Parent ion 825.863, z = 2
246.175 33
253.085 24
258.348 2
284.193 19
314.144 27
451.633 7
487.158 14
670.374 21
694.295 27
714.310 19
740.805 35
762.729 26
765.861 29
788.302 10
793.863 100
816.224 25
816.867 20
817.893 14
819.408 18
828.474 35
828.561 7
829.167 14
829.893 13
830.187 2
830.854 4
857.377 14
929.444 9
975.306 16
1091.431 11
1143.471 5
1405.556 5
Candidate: AVLEEDHYGM(ox)EDVK
Certainty: 0.90
Formula: C70H107N17O27S; Monoisotopic mass: 1649.7243 Da; Intensity explained: 42%
Interpreted peaks: 246.175 y2 | 284.193 b3 | 694.295 y6 | 740.805 y12++ | 793.863 parent-CH4SO++ | 816.867 parent-H2O++ | 1091.431 y9-H2O | 1143.471 b10-H2O | 1405.556 b12

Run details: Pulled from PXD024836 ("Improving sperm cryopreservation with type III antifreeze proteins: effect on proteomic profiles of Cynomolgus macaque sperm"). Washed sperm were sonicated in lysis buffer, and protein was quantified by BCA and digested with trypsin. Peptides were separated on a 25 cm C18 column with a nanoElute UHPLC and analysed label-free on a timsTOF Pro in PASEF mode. Recorded for this sample: organism: Macaca fascicularis; material: sperm. Digestion: trypsin. The instrument was timsTOF Pro.